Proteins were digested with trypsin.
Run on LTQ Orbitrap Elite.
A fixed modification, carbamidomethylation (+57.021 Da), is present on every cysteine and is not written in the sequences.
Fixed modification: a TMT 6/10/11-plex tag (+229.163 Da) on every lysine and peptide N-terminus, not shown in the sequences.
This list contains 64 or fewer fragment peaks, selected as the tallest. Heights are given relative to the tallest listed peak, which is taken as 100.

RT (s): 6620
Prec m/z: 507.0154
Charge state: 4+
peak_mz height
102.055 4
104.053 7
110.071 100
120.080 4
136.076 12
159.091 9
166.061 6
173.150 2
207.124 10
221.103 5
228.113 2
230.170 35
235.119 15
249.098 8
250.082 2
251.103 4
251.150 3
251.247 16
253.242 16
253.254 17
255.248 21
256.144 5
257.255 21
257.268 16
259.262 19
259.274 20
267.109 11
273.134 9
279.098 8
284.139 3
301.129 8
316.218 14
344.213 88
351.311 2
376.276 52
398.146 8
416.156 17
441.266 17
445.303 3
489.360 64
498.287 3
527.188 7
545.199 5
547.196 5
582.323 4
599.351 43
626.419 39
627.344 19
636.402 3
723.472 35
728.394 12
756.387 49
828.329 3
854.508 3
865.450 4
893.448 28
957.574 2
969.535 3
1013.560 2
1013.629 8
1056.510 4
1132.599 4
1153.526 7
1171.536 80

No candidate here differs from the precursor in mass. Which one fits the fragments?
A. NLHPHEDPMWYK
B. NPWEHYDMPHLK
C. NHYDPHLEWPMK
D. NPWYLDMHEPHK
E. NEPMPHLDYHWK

Option B, NPWEHYDMPHLK. Looking at matched b and y ions, we get 2 for A, 14 for B, 2 for C, 4 for D and 2 for E.

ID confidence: high, 99%
Assigned peaks: y1 +K at 376.276, y2 +L at 489.360, y3 +H at 626.419, y4 +P at 723.472, y5 +M at 854.508, y6 +D at 969.535, y7 +Y at 1132.599, b1 +N at 344.213, b2 +P at 441.266, b3 +W at 627.344, b4 +E at 756.387, b5 +H at 893.448, b6 +Y at 1056.510, b7 +D at 1171.536, b7-18 at 1153.526, a1 at 316.218, a3 at 599.351, a4 at 728.394, a5 at 865.450, internal-PH-28 at 207.124, internal-PH at 235.119, internal-EH-18 at 249.098, internal-YD-28 at 251.103, internal-HL at 251.150, internal-PW-28 at 256.144, internal-EH at 267.109, internal-HY-28 at 273.134, internal-YD at 279.098, internal-PW at 284.139, internal-HY at 301.129, internal-HYD at 416.156, internal-EHYD at 545.199, internal-HYDM at 547.196, internal-PWEHYD at 828.329, immonium E at 102.055, immonium M at 104.053, immonium H at 110.071, immonium Y at 136.076, immonium W at 159.091, tag ion at 230.170